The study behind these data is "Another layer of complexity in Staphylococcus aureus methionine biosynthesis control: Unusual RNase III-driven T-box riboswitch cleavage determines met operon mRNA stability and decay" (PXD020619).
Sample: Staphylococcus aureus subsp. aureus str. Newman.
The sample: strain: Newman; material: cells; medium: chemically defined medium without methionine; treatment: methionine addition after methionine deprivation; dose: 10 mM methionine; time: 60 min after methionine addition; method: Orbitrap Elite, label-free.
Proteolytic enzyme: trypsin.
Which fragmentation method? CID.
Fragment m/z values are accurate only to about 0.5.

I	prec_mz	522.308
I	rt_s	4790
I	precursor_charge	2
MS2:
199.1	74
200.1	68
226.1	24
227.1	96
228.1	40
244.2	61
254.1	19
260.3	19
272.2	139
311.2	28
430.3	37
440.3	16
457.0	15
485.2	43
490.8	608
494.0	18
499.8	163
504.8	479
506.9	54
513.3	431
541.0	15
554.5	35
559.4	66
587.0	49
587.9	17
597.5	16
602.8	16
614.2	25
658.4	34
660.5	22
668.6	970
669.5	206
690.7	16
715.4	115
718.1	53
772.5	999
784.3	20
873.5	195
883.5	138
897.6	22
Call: [Carbamidomethyl]-LTGGVEGLLK (0.80); else anything else (0.20)
Observed mass: 1042.601 Da
Fragment matches:
y8: 772.5
precursor-H2O++: 513.3
y9: 873.5
b2: 272.2
y7: 715.4
y5: 559.4
a2: 244.2
b5: 485.2
y4: 430.3
y6: 658.4
b3-H2O: 311.2
b6: 614.2
b9: 897.6
b8: 784.3
b2-H2O: 254.1
y2: 260.3